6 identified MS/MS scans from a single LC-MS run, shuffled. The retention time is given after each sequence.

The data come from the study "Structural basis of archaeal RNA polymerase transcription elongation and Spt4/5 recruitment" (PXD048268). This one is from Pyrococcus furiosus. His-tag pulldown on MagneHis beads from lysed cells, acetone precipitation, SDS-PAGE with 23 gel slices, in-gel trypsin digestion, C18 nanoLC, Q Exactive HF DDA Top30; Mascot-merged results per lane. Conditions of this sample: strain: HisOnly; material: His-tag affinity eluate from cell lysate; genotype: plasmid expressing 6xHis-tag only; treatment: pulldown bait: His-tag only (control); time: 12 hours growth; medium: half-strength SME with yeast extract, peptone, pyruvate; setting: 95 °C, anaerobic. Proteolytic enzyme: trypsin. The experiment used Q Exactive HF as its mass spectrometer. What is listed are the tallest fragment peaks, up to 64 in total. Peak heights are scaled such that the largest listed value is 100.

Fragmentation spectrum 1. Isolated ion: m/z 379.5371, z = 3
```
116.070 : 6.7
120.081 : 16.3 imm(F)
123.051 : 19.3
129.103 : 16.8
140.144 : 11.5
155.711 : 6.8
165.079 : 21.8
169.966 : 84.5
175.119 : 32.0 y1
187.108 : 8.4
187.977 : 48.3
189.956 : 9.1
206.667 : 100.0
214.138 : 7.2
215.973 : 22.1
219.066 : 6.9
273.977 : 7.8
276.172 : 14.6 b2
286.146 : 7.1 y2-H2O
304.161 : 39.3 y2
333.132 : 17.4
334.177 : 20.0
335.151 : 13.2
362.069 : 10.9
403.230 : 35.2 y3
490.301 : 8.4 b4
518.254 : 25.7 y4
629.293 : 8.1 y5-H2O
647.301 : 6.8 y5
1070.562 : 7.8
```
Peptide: KFTIEDVER (confidence 99%)
Retention time: 26.4 min

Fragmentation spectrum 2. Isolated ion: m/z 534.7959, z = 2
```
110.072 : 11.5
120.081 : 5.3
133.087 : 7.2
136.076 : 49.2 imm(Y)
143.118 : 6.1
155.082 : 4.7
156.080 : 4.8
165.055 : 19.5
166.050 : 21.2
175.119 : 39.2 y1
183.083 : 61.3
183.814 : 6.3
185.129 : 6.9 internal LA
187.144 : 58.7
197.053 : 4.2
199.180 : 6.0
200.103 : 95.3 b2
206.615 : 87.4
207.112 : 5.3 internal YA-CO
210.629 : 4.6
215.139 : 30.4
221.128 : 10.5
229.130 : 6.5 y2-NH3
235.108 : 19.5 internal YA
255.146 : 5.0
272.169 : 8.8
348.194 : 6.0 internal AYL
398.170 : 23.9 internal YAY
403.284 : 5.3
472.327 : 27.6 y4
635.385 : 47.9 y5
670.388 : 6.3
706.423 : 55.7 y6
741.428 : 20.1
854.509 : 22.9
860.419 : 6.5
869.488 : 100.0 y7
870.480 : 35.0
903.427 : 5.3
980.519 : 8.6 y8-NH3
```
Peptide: AQYAYLLAR (confidence 99%)
Retention time: 33.4 min

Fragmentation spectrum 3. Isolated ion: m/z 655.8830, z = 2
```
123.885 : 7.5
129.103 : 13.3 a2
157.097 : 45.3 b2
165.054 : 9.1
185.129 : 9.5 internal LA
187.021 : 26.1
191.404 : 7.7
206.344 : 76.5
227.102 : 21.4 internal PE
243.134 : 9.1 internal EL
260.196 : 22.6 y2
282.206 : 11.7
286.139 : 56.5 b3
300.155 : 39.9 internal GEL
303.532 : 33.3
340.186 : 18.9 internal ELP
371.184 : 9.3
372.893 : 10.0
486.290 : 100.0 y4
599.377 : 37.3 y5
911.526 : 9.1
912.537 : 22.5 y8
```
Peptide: VGELALELPEIK (confidence 99%)
Retention time: 45.1 min

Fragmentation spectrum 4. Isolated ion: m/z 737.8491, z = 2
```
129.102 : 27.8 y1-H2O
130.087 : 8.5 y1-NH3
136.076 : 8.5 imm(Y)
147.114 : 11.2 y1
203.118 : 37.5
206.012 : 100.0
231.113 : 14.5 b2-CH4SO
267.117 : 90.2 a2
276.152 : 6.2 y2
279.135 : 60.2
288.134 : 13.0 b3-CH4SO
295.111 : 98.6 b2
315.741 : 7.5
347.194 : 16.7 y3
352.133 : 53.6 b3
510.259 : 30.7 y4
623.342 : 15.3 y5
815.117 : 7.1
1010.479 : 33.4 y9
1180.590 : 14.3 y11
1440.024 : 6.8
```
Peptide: M[Oxidation]FGIGNTDIYAEK (confidence 99%)
Retention time: 33.8 min

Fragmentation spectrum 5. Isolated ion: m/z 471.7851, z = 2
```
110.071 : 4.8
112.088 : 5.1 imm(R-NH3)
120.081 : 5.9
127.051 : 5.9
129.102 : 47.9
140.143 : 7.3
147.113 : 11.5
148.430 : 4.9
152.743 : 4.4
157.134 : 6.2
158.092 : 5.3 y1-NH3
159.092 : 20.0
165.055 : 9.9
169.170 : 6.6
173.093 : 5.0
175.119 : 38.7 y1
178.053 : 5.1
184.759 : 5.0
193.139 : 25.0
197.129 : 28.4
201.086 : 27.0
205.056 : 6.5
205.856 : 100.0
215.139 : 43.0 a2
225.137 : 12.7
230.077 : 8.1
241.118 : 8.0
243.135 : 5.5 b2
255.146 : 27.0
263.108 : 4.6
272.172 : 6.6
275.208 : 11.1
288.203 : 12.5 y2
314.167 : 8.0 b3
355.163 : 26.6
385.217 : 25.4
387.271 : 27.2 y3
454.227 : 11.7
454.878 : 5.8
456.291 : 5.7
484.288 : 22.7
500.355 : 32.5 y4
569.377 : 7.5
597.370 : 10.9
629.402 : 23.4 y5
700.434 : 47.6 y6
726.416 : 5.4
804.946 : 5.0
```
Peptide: ELAEIVIR (confidence 99%)
Retention time: 33.9 min

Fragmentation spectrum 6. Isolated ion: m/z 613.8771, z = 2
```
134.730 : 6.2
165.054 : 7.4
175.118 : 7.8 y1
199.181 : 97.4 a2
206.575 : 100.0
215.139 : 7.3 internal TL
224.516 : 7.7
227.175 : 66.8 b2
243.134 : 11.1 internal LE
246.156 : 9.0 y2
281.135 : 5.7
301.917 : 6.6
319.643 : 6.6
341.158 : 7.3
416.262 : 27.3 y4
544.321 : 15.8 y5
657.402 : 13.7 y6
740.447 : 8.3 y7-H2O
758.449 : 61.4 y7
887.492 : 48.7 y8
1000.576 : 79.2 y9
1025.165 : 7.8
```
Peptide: LLLETLQGIAR (confidence 99%)
Retention time: 43.5 min